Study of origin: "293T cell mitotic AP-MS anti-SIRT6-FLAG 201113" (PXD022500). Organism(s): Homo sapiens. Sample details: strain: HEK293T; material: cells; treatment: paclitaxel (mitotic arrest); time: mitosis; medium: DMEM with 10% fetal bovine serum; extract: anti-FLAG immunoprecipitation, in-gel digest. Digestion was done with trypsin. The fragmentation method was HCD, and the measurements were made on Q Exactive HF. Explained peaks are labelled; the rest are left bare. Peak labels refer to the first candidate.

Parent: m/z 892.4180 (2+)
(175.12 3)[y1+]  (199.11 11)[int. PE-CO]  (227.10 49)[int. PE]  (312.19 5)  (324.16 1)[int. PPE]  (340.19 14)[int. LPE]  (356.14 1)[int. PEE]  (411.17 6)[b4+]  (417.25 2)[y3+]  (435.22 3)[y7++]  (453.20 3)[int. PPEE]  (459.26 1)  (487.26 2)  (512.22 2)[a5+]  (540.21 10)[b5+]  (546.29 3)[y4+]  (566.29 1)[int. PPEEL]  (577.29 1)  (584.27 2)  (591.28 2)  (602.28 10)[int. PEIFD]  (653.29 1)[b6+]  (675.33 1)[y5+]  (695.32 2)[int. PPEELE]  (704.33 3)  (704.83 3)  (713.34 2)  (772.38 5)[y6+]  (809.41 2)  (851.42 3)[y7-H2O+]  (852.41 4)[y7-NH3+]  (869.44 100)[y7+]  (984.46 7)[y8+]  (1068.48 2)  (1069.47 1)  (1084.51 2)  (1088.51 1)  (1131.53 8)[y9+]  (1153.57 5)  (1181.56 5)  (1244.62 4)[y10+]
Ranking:
1. C[Pyro-carbamidomethyl]GLPEIFDPPEELER 70%
Neutral mass: 1782.821 Da